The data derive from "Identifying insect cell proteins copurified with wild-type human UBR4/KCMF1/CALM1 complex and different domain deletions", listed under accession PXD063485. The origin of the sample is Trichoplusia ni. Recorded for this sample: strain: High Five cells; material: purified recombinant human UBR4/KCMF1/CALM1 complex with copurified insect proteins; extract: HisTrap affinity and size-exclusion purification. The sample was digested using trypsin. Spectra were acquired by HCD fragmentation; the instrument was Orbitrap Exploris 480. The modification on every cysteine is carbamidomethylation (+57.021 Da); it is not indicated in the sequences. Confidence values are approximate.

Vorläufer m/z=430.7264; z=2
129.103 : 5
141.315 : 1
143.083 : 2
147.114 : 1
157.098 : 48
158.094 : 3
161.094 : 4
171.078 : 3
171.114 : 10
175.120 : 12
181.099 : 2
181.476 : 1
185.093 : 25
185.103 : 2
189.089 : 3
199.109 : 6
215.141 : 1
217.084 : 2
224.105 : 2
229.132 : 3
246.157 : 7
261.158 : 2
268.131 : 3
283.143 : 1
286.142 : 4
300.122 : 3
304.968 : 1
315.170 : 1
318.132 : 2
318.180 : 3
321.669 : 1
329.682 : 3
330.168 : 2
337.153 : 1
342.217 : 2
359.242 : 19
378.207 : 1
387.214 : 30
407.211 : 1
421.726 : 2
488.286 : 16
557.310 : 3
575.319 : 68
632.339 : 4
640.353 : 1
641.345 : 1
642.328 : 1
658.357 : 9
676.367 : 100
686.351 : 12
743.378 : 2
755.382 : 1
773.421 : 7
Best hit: SPTSELAR
Est. probability: 99%
Modified residues: none | Share of listed intensity explained: 89% | Cleavages seen: 7 of 7 | Measured neutral mass: 859.438 Da | Residues whose order the peaks leave open: none
What each peak is: 175.12 = y1 | 246.16 = y2 | 359.24 = y3 | 488.29 = y4 | 575.32 = y5 | 676.37 = y6 | 773.42 = y7 | 387.21 = y7++ | 185.09 = b2 | 286.14 = b3 | 158.09 = y1-NH3 | 229.13 = y2-NH3 | 342.22 = y3-NH3 | 557.31 = y5-H2O | 658.36 = y6-H2O | 329.68 = y6-H2O++ | 378.21 = y7-H2O++ | 268.13 = b3-H2O | 157.10 = a2 | 421.73 = precursor-H2O++ | 161.09 = int. TS-CO | 171.08 = int. TS-H2O | 171.11 = int. PT-CO | 181.10 = int. PT-H2O | 189.09 = int. TS | 199.11 = int. PT | 217.08 = int. SE | 300.12 = int. TSE-H2O | 318.13 = int. TSE | 330.17 = int. SEL